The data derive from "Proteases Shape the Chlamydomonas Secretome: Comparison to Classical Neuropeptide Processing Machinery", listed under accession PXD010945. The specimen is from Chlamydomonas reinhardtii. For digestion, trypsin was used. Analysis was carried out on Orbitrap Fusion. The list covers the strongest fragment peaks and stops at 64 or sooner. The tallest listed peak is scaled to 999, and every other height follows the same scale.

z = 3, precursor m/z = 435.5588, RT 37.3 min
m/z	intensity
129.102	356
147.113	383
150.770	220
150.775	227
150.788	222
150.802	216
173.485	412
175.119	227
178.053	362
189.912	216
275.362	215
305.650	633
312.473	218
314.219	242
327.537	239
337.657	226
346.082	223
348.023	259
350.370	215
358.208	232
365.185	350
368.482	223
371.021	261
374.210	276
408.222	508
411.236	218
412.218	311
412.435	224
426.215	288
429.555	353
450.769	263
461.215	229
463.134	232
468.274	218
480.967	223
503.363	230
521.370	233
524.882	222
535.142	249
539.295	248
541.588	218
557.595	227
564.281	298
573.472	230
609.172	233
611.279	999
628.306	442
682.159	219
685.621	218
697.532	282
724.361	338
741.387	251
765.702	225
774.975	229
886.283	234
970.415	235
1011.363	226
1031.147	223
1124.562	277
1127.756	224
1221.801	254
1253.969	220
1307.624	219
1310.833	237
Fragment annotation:
147.113 y1
365.185 y3
564.281 y5
628.306 b5
741.387 b6
129.102 y1-H2O
611.279 b5-NH3
305.650 b5-H2O 2+
724.361 b6-NH3
429.555 precursor-H2O 3+
Best candidate: QIRDDLAQAM[Oxidation]K
Posterior probability: 90%
Calculated monoisotopic mass: 1303.6554 Da
Mass error: -0.7 ppm
Bonds covered: 4 of 10
Measured neutral mass: 1303.655 Da
Order taken from the database: Q1-D5, A7-Q8, A9-M10